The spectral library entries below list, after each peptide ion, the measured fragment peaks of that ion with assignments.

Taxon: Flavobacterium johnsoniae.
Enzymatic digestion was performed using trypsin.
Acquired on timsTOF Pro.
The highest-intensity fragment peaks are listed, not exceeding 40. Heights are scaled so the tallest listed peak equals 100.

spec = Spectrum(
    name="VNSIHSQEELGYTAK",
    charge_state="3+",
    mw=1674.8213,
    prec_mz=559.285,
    mz_values=np.array([301.150, 322.138, 347.168, 363.183, 376.171, 391.208, 417.690, 420.202, 431.189, 435.200, 508.050, 539.279, 551.296, 553.943, 563.284, 573.773, 630.241, 631.802, 650.319, 652.367, 655.312, 724.355, 734.873, 772.863, 779.346, 779.885, 781.406, 783.418, 788.861, 788.890, 797.369, 925.454, 1008.461, 1038.511, 1125.531, 1243.589, 1444.713, 1462.716, 1559.742, 1577.759]),
    intensity_values=np.array([11, 9, 11, 15, 8, 10, 10, 9, 11, 7, 9, 38, 8, 10, 8, 8, 14, 66, 8, 45, 9, 15, 9, 35, 10, 9, 25, 7, 17, 31, 10, 9, 8, 8, 9, 34, 33, 100, 63, 64]),
    assignment=["b3", "GYT internal", "", "", "", "y7 2+", "", "", "", "", "", "y5", "b5", "", "y10 2+", "", "", "y11 2+", "", "y6", "", "", "", "", "", "y14-H2O 2+", "y7", "", "", "y14 2+", "", "", "", "y9", "y10", "", "y13-H2O", "y13", "y14-NH3", ""]
)
Estimated confidence: 0.90